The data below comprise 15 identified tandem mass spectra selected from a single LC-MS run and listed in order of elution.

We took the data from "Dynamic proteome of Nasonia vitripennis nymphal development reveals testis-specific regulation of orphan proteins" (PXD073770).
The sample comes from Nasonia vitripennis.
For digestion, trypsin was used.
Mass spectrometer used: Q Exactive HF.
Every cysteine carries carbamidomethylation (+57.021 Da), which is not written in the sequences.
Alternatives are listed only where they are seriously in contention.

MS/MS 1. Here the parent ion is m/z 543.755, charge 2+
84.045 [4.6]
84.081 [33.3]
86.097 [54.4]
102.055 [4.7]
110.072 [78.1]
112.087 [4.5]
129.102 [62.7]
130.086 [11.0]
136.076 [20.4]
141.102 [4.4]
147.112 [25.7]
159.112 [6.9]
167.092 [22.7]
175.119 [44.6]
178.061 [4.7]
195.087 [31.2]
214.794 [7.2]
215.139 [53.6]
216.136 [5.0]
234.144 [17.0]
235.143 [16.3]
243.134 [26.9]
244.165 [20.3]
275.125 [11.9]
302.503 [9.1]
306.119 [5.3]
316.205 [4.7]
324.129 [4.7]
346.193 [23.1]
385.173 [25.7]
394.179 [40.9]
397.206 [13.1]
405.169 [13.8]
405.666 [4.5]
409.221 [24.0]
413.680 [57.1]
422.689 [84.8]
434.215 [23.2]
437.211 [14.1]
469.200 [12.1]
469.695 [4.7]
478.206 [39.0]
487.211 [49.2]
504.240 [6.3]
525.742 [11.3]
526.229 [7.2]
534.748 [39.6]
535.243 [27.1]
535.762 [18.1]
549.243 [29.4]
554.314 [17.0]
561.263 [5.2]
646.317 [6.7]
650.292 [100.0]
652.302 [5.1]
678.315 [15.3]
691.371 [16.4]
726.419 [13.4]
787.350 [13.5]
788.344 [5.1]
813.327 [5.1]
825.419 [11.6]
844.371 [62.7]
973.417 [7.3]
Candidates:
* LEGHTDCVR (99%)
Interpreted peaks:
y1 175.119
y3 434.215
y4 549.243
y4^2+ 275.125
y5 650.292
y6 787.350
y6^2+ 394.179
y7 844.371
y7^2+ 422.689
y8 973.417
y8^2+ 487.211
b2 243.134
b4 437.211
b7 813.327
y6-H2O^2+ 385.173
y7-H2O^2+ 413.680
y8-H2O^2+ 478.206
a2 215.139
a4 409.221
precursor-H2O^2+ 534.748
precursor-NH3^2+ 535.243
int(GH-CO) 167.092
int(GH) 195.087
int(EGH-H2O) 306.119
int(EGH) 324.129
imm. E-H2O 84.045
imm. L/I 86.097
imm. E 102.055
imm. H 110.072
imm. R-NH3 112.087

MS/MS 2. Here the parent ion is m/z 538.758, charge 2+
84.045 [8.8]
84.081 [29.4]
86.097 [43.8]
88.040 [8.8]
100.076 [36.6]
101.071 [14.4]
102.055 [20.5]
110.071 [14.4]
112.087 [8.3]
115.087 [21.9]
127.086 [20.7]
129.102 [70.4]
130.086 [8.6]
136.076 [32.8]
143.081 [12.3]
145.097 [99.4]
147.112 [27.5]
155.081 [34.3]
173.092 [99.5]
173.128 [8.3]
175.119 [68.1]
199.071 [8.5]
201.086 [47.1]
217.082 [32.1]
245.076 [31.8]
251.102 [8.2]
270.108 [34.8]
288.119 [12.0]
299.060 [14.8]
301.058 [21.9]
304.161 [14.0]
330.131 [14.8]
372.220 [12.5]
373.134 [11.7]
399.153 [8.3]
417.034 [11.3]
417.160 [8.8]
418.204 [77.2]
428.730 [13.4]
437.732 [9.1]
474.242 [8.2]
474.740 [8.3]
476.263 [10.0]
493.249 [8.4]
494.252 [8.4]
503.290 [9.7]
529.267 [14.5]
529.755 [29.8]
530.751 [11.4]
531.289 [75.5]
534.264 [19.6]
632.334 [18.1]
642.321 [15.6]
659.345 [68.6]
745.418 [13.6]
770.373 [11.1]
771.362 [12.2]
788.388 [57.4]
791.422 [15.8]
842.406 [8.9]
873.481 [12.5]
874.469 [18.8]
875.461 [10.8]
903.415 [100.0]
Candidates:
* ATDEQINER picked at isotope +1 (90%)
* EAERDAVMR (5%)
Another sequence also explains some of the peaks.
Interpreted peaks for the first candidate:
y1 175.119
y2 304.161
y3 418.204
y4 531.289
y5 659.345
y6 788.388
y7 903.415
b2 173.092
b3 288.119
b4 417.160
y5-NH3 642.321
y6-H2O 770.373
y6-NH3 771.362
b2-H2O 155.081
b3-H2O 270.108
b4-H2O 399.153
a2 145.097
int(TD-H2O) 199.071
int(TD) 217.082
int(DE) 245.076
int(DEQ) 373.134
imm. E-H2O 84.045
imm. L/I 86.097
imm. D 88.040
imm. Q 101.071
imm. E 102.055
imm. R-NH3 112.087
Probably co-isolated: AEELEEAKR/2 at m/z 537.78, with b2 201.086, b3 330.131, y4 503.290, y5 632.334, y6 745.418

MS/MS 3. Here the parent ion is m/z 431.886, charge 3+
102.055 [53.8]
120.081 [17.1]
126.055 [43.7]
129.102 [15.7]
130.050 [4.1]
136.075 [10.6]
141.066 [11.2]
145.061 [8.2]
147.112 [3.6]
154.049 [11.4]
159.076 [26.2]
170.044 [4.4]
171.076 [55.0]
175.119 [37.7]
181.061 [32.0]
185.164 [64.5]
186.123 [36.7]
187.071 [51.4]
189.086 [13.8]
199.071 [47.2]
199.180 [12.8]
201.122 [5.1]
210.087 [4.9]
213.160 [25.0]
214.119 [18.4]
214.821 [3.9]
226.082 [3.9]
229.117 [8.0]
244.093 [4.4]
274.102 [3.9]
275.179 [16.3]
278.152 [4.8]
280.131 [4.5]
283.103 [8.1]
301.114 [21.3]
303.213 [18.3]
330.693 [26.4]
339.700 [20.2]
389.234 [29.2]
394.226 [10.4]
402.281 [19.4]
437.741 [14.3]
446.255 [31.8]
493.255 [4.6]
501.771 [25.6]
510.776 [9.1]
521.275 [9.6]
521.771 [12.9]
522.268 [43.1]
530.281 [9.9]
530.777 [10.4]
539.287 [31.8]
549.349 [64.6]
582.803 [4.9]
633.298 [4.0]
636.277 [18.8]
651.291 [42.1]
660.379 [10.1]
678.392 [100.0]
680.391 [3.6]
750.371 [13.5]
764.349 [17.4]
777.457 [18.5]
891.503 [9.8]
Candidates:
* ESGENVEFVKR (99%)
Interpreted peaks:
y1 175.119
y2 303.213
y3 402.281
y4 549.349
y4^2+ 275.179
y5 678.392
y5^2+ 339.700
y6 777.457
y6^2+ 389.234
y7 891.503
y7^2+ 446.255
y8^2+ 510.776
y9^2+ 539.287
y10^2+ 582.803
b3 274.102
y5-H2O 660.379
y5-H2O^2+ 330.693
y7-NH3^2+ 437.741
y8-H2O^2+ 501.771
y9-H2O^2+ 530.281
y9-NH3^2+ 530.777
b2-H2O 199.071
a1 102.055
a2 189.086
int(SG) 145.061
int(GE-CO) 159.076
int(NV-CO) 186.123
int(GE) 187.071
int(VE-CO) 201.122
int(NV) 214.119
int(EN-H2O) 226.082
int(VE) 229.117
int(EN) 244.093
int(GEN-H2O) 283.103
int(GEN) 301.114
imm. F 120.081

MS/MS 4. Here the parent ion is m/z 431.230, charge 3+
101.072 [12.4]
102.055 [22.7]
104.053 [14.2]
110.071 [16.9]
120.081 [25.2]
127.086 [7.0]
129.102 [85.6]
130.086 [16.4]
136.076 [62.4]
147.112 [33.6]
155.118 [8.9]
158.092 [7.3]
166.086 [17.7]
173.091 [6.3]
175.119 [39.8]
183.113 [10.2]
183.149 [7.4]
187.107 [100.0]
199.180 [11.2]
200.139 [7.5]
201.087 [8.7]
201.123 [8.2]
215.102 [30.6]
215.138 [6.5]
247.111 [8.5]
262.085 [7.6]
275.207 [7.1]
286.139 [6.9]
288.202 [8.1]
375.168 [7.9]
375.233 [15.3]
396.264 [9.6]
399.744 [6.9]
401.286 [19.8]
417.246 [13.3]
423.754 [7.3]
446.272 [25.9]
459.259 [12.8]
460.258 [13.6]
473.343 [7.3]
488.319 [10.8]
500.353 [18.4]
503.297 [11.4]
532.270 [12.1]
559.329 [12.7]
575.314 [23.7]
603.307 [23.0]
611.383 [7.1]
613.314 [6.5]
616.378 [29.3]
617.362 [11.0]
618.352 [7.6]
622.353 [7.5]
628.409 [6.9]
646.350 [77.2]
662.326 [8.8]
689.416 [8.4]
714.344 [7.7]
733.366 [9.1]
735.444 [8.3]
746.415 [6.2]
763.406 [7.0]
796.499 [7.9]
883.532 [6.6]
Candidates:
* M(ox)NLPMSEVVKK (90%)
Interpreted peaks:
y1 147.112
y2 275.207
y4 473.343
y6 689.416
y8^2+ 459.259
b2 262.085
b3 375.168
y1-H2O 129.102
y1-NH3 130.086
imm. E 102.055
imm. M 104.053
Probably co-isolated: YNKSPAQVLIR/3 at m/z 430.25, with y1 175.119, y2 288.202, y3 401.286, y4 500.353, y5 628.409, y7 796.499, y8 883.532

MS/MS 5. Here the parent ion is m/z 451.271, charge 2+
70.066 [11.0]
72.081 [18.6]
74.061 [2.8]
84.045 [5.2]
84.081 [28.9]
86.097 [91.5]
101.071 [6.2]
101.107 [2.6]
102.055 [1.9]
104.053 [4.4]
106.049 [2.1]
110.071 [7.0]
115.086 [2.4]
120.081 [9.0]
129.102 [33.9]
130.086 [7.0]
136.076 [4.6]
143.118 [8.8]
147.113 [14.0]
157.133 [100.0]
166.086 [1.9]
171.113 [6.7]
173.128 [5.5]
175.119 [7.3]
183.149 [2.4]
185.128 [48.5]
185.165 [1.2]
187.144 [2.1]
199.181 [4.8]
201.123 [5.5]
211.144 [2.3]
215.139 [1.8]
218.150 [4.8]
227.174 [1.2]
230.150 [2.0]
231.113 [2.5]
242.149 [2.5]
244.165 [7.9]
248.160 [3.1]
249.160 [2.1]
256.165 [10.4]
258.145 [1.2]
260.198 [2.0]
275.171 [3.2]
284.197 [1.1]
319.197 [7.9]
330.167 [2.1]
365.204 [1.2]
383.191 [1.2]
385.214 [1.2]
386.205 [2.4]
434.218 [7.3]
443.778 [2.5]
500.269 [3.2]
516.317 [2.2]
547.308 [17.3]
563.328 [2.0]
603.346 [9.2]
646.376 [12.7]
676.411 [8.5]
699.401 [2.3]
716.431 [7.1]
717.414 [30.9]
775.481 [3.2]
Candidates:
* ALAVLDTAK (99%)
Interpreted peaks:
y1 147.113
y2 218.150
y3 319.197
y5 547.308
y6 646.376
y7 717.414
b2 185.128
b3 256.165
y1-H2O 129.102
y1-NH3 130.086
y2-NH3 201.123
y7-H2O 699.401
a2 157.133
int(AV-CO) 143.118
int(AV) 171.113
int(LAV) 284.197
int(LDT) 330.167
imm. V 72.081
imm. T 74.061
imm. K-NH3 84.081
imm. L/I 86.097
imm. K 101.107

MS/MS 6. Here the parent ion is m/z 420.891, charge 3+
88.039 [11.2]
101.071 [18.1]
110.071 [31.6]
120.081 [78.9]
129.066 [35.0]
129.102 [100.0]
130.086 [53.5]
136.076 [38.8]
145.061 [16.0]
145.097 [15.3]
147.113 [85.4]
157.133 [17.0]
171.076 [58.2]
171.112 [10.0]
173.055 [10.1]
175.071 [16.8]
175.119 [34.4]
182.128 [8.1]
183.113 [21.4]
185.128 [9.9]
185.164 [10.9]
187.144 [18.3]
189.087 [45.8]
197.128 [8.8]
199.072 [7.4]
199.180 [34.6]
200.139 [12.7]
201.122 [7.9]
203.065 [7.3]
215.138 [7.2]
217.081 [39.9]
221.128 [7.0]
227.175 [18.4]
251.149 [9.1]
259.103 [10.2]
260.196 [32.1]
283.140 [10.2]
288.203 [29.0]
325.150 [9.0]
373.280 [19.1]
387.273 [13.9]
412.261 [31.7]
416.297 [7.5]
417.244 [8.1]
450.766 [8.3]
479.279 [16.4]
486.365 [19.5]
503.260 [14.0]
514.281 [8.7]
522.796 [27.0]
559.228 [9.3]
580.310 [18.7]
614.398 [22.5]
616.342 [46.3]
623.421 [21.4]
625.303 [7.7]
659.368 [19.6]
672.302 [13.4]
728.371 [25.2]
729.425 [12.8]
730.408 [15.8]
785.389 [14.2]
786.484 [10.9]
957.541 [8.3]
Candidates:
* TDSGNYHLLLK (99%)
Interpreted peaks:
y1 147.113
y2 260.196
y3 373.280
y3^2+ 187.144
y4 486.365
y5 623.421
y6 786.484
y7^2+ 450.766
y8 957.541
y8^2+ 479.279
y9^2+ 522.796
y10^2+ 580.310
b2 217.081
y1-H2O 129.102
y1-NH3 130.086
y9-NH3^2+ 514.281
b2-H2O 199.072
a2 189.087
int(SGN) 259.103
imm. D 88.039
imm. H 110.071
imm. Y 136.076

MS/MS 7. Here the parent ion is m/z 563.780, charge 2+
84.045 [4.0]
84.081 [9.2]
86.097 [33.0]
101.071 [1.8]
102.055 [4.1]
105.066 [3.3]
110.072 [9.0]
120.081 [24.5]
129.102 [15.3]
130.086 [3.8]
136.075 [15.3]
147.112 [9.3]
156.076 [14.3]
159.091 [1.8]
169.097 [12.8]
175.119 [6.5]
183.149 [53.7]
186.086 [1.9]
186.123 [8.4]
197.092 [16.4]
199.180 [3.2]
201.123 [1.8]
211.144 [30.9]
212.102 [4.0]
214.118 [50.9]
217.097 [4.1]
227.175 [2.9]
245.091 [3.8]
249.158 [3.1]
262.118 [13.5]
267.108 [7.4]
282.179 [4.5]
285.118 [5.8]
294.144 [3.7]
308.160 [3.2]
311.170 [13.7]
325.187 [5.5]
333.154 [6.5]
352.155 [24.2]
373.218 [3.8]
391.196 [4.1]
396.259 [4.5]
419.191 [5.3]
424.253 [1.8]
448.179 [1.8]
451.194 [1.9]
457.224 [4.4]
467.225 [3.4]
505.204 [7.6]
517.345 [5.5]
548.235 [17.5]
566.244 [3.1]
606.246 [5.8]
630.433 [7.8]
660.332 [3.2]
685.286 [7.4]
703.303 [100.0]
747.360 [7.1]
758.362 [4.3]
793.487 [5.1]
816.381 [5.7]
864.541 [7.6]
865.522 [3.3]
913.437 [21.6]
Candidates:
* VNPLPTGYEH (99%)
Interpreted peaks:
y1 156.076
y2 285.118
y3 448.179
y4 505.204
y5 606.246
y6 703.303
y6^2+ 352.155
y7 816.381
y8 913.437
y8^2+ 457.224
b2 214.118
b3 311.170
b4 424.253
y2-H2O 267.108
y6-H2O 685.286
b2-NH3 197.092
b3-NH3 294.144
a2 186.123
a4 396.259
int(PL-CO) 183.149
int(PL) 211.144
int(NP) 212.102
int(NPL) 325.187
int(PTGY) 419.191
int(PTGYE) 548.235
imm. E-H2O 84.045
imm. L/I 86.097
imm. E 102.055
imm. H 110.072
imm. Y 136.075

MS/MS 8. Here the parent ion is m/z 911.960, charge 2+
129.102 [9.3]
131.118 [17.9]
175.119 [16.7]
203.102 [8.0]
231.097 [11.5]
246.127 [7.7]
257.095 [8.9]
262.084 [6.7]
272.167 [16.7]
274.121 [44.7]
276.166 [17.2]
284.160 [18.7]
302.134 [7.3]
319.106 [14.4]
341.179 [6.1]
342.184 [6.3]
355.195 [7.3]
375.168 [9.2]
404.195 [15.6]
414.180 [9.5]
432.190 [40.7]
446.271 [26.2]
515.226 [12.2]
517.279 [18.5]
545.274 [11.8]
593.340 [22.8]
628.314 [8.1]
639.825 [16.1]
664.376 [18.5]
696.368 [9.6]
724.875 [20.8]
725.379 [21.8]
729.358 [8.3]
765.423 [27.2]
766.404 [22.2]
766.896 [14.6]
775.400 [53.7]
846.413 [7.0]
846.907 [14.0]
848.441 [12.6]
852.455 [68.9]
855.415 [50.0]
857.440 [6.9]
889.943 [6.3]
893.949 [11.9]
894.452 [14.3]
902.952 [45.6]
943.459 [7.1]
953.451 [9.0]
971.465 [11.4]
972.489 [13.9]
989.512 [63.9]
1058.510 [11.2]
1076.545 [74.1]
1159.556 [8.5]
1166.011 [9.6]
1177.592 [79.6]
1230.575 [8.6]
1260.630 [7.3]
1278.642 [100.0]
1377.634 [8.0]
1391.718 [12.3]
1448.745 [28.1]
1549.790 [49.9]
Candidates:
* ICTGLTTSHSTAFGITR (99%)
Interpreted peaks:
y1 175.119
y2 276.166
y4 446.271
y5 593.340
y6 664.376
y7 765.423
y8 852.455
y9 989.512
y10 1076.545
y11 1177.592
y12 1278.642
y12^2+ 639.825
y13 1391.718
y13^2+ 696.368
y14 1448.745
y14^2+ 724.875
y15 1549.790
y15^2+ 775.400
y16^2+ 855.415
b2 274.121
b3 375.168
b4 432.190
b5 545.274
b9 971.465
b12 1230.575
b13 1377.634
y9-NH3 972.489
y12-H2O 1260.630
y16-H2O^2+ 846.413
y16-NH3^2+ 846.907
b4-H2O 414.180
b6-H2O 628.314
b7-H2O 729.358
b9-H2O 953.451
a2 246.127
a4 404.195
a5 517.279
a9 943.459
precursor-H2O^2+ 902.952
int(TT) 203.102
int(CT) 262.084
int(CTG) 319.106
y14^2+ isotope 725.379

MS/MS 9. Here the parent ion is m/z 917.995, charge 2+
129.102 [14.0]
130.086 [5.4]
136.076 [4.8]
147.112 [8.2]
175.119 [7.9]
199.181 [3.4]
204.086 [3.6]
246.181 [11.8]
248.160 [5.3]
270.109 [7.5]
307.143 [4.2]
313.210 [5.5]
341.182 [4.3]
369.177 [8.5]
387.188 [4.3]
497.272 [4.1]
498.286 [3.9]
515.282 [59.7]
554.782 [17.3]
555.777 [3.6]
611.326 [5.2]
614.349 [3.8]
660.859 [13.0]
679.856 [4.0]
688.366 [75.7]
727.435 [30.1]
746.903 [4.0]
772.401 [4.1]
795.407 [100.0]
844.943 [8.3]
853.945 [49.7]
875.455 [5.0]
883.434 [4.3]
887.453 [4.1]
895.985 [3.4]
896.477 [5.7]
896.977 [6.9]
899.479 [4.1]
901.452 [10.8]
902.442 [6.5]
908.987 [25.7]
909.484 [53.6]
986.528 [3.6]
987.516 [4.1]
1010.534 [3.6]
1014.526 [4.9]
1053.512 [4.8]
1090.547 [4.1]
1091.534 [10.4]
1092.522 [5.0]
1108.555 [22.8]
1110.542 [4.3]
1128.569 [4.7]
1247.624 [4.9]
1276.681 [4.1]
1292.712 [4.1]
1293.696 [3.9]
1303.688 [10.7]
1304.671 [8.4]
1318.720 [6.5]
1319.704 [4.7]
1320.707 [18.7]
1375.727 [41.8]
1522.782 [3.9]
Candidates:
* RRPYYTVGDLVPGDVK (99%)
Interpreted peaks:
y1 147.112
y2 246.181
y5 515.282
y6 614.349
y7 727.435
y9 899.479
y14 1522.782
b2 313.210
b8^2+ 497.272
b9 1108.555
b9^2+ 554.782
b10^2+ 611.326
b11 1320.707
b11^2+ 660.859
b14^2+ 795.407
b15^2+ 844.943
y1-H2O 129.102
y1-NH3 130.086
b9-H2O 1090.547
b9-NH3 1091.534
b11-NH3 1303.688
a11 1292.712
precursor-H2O^2+ 908.987
precursor-NH3^2+ 909.484
int(PGD) 270.109
int(VPGD) 369.177
imm. Y 136.076

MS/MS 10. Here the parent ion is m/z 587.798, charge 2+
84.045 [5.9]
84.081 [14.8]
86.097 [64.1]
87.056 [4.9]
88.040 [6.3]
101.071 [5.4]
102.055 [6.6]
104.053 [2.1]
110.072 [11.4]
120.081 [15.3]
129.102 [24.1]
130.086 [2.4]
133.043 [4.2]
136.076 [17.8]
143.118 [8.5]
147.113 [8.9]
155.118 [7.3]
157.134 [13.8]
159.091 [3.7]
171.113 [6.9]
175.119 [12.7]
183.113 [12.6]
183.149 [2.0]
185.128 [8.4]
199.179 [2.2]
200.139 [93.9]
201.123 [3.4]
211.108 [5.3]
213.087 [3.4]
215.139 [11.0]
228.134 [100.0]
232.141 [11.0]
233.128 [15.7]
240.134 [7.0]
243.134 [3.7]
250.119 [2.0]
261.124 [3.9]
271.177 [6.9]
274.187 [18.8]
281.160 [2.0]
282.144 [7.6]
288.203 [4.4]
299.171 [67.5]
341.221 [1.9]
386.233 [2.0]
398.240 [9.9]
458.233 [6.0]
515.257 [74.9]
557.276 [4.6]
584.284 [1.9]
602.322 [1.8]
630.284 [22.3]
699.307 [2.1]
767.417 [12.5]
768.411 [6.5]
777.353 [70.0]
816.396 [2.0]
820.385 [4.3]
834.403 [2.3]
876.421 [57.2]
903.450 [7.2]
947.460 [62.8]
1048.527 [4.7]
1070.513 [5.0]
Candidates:
* NLAVFDGPEGR (99%)
Interpreted peaks:
y1 175.119
y2 232.141
y4 458.233
y5 515.257
y6 630.284
y7 777.353
y8 876.421
y9 947.460
b2 228.134
b3 299.171
b4 398.240
b2-NH3 211.108
b3-H2O 281.160
b3-NH3 282.144
a1 87.056
a2 200.139
a3 271.177
int(AV-CO) 143.118
int(LA-CO) 157.134
int(AV) 171.113
int(LA) 185.128
imm. E-H2O 84.045
imm. L/I 86.097
imm. D 88.040
imm. E 102.055
imm. F 120.081

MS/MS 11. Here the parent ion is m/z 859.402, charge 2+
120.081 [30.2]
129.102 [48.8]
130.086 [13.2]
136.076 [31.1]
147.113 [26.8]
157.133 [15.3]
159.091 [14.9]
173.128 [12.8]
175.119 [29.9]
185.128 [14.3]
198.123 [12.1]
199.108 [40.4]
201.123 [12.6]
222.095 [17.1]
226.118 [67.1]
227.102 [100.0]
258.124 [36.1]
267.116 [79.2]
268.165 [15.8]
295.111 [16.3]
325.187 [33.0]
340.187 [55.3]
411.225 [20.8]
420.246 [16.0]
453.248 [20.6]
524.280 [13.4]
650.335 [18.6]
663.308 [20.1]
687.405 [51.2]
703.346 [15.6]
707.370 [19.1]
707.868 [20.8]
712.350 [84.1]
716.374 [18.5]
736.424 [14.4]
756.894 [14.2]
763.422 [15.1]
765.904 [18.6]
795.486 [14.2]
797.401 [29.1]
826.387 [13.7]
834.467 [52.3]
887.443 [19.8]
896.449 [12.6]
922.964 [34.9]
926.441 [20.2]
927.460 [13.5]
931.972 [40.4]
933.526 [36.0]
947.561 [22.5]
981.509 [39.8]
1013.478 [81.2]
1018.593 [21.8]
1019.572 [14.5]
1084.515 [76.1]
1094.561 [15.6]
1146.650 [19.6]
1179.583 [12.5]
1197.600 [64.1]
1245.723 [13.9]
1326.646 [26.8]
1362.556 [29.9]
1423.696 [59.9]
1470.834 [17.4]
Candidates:
* MYPELASEFTESSVK (99%)
Interpreted peaks:
y1 147.113
y4 420.246
y6 650.335
y7 797.401
y8 926.441
y9 1013.478
y10 1084.515
y11 1197.600
y12 1326.646
y13 1423.696
y13^2+ 712.350
b2 295.111
y1-H2O 129.102
y1-NH3 130.086
y11-H2O 1179.583
y13-H2O^2+ 703.346
a2 267.116
int(PEL) 340.187
int(PELA) 411.225
imm. F 120.081
imm. Y 136.076

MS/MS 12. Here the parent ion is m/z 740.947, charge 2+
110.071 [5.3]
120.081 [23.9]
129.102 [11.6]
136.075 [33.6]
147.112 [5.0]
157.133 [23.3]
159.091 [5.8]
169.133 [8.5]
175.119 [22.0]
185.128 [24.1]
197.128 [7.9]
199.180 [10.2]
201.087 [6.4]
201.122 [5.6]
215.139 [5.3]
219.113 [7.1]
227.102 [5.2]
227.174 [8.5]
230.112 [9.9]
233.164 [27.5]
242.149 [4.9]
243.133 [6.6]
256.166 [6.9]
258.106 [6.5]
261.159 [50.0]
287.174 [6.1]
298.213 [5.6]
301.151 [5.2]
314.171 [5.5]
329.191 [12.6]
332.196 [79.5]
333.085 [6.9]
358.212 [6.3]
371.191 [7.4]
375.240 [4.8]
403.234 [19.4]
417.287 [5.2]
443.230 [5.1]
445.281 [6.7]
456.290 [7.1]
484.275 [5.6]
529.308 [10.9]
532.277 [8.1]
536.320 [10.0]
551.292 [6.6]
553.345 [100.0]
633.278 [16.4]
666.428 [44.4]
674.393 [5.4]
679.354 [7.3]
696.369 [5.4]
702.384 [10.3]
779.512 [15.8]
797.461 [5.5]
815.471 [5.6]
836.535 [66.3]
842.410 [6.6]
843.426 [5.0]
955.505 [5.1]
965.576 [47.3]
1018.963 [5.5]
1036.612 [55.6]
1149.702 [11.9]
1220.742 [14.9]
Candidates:
* IFALAEGILPPIAR (99%)
Interpreted peaks:
y1 175.119
y4 456.290
y5 553.345
y6 666.428
y7 779.512
y8 836.535
y9 965.576
y10 1036.612
y11 1149.702
y12 1220.742
b2 261.159
b3 332.196
b4 445.281
b7 702.384
b8 815.471
y5-NH3 536.320
b8-H2O 797.461
a2 233.164
a4 417.287
int(AL-CO) 157.133
int(AL) 185.128
int(IL-CO) 199.180
int(AE) 201.087
int(FA) 219.113
int(IL) 227.174
int(ALA) 256.166
int(AEG) 258.106
int(LAE) 314.171
int(LAEG) 371.191
int(FALA) 403.234
imm. F 120.081

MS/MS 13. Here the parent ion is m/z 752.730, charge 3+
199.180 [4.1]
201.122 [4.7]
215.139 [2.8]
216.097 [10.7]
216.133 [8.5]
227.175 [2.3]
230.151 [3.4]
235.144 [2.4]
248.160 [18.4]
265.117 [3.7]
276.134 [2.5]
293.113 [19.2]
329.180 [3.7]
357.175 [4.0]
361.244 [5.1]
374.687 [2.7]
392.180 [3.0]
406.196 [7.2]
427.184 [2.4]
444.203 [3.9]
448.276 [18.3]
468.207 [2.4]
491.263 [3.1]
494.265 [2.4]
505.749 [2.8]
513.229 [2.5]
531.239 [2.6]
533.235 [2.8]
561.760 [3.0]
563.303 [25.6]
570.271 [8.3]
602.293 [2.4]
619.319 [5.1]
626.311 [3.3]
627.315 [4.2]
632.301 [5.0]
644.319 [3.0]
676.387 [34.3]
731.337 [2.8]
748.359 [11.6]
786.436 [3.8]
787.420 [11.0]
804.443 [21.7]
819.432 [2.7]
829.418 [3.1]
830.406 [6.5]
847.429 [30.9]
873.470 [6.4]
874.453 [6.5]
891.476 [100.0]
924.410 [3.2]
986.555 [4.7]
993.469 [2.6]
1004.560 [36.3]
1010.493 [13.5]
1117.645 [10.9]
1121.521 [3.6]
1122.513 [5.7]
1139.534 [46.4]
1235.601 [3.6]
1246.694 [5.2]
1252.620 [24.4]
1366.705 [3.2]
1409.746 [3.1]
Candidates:
* SKFQQEVYELLSQLDSITK (98%)
Interpreted peaks:
y2 248.160
y3 361.244
y4 448.276
y5 563.303
y6 676.387
y7 804.443
y8 891.476
y9 1004.560
y10 1117.645
y11 1246.694
y12 1409.746
y14^2+ 819.432
b2 216.133
b4 491.263
b5 619.319
b6 748.359
b6^2+ 374.687
b7 847.429
b8 1010.493
b8^2+ 505.749
b9 1139.534
b9^2+ 570.271
b10 1252.620
y2-H2O 230.151
y7-H2O 786.436
y7-NH3 787.420
y8-H2O 873.470
y8-NH3 874.453
y9-H2O 986.555
b5-NH3 602.293
b6-NH3 731.337
b7-H2O 829.418
b7-NH3 830.406
b8-NH3 993.469
b9-H2O 1121.521
b9-NH3 1122.513
b9-NH3^2+ 561.760
b10-NH3 1235.601
int(LL-CO) 199.180
int(LS) 201.122
int(IT) 215.139
int(SQ) 216.097
int(LL) 227.175
int(YE-CO) 265.117
int(FQ) 276.134
int(YE) 293.113
int(LSQ) 329.180
int(QEV) 357.175
int(EVY) 392.180
int(YEL) 406.196
int(FQQE) 533.235

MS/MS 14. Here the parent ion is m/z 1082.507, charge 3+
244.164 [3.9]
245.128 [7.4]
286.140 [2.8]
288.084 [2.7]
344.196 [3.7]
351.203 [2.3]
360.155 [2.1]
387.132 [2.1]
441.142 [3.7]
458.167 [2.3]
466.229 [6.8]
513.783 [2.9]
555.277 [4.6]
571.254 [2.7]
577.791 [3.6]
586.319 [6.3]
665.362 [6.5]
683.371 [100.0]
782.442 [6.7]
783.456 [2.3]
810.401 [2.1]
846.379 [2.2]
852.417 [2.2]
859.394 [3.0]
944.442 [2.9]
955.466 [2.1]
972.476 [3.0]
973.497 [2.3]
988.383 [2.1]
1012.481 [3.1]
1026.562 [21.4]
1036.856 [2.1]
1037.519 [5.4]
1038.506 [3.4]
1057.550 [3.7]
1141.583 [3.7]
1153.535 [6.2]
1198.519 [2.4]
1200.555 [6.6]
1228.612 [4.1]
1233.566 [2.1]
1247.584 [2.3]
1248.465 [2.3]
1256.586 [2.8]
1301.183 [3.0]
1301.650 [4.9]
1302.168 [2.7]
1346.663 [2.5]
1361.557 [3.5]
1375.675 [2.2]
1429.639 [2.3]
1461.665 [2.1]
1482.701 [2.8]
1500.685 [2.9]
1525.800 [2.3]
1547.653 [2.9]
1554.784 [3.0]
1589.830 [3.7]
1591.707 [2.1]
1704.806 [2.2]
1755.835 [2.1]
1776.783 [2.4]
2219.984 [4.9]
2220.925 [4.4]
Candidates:
* GLDSATQWLMEHISDADFSDPFVPPGVDAK (90%)
Interpreted peaks:
y6 586.319
y7 683.371
y8 782.442
y10 1026.562
y10^2+ 513.783
y11 1141.583
y12 1228.612
y13 1375.675
b3 286.140
b8 859.394
b9 972.476
b13 1482.701
y7-H2O 665.362
int(PF) 245.128
int(PFV) 344.196
int(VPPG) 351.203
int(DPF) 360.155
int(PPGVD) 466.229

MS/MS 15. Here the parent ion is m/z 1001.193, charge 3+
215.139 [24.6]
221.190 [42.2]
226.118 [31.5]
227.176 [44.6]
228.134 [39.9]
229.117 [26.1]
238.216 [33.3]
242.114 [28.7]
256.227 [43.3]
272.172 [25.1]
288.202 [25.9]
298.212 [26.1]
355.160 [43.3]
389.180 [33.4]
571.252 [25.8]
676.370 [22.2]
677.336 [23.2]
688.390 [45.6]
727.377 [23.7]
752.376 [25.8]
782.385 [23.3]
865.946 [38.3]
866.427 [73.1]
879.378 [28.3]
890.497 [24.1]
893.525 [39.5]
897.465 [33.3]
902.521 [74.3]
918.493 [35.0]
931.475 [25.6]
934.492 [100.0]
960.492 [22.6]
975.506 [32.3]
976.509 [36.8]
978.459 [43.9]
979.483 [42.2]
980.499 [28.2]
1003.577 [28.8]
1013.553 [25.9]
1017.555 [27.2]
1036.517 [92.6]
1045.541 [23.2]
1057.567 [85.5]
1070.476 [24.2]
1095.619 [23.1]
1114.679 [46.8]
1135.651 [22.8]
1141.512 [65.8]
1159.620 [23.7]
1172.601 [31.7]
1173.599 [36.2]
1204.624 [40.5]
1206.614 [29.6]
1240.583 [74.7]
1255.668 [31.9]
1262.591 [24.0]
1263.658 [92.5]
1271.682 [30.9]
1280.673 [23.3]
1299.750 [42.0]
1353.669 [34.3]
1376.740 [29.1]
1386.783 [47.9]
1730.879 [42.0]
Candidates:
* ALWDLGAFGIQVPQELGGLGLNNTQYAR (90%)
Interpreted peaks:
y6 752.376
y7 866.427
y8 979.483
y9 1036.517
y11 1206.614
y12 1263.658
y13 1376.740
y16 1730.879
y16^2+ 865.946
y22^2+ 1173.599
b7 727.377
b9 931.475
b11 1172.601
b12 1271.682
int(LGG) 228.134
int(PQE) 355.160